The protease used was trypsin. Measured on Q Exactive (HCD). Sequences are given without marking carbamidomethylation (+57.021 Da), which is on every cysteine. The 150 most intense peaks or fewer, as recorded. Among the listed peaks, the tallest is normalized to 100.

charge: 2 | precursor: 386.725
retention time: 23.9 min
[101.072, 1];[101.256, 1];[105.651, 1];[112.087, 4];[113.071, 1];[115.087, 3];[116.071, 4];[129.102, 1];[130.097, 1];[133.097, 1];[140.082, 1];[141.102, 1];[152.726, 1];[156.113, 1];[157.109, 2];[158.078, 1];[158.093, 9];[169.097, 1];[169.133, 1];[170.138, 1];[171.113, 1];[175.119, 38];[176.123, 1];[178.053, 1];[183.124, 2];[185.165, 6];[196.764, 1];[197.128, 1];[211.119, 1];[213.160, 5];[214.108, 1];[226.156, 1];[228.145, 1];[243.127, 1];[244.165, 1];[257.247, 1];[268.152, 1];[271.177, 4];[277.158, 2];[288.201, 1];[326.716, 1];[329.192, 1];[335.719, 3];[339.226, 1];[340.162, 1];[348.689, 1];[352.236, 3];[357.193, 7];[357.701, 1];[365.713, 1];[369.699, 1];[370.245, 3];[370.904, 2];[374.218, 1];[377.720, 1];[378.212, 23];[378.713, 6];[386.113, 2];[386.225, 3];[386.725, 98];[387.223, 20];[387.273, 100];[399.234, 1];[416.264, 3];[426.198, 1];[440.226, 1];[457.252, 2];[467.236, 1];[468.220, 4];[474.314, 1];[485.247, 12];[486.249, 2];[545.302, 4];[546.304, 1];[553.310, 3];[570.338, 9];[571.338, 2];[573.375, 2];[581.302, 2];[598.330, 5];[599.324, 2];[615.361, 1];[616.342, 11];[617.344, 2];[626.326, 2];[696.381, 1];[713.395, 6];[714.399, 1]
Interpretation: RAAADIR (75%)
Neutral mass: 771.435 Da
Labelled peaks:
386.725	prec^2
175.119	y(1)
378.212	prec-NH3^2
387.223	prec^2 M+1
485.247	b(5)
616.342	y(6)
570.338	a(6)
158.093	y(1)-NH3
378.713	prec-NH3^2 M+1
598.330	b(6)
271.177	y(2)-NH3
112.087	imm. R-NH3
545.302	y(5)
468.220	b(5)-NH3
157.109	y(1)-H2O
571.338	a(6) M+1
617.344	y(6) M+1
486.249	b(5) M+1
581.302	b(6)-NH3
457.252	a(5)
288.201	y(2)
467.236	b(5)-H2O
377.720	prec-H2O^2
243.127	b(5)^2
211.119	b(2)-NH3
228.145	b(2)
546.304	y(5) M+1
176.123	y(1) M+1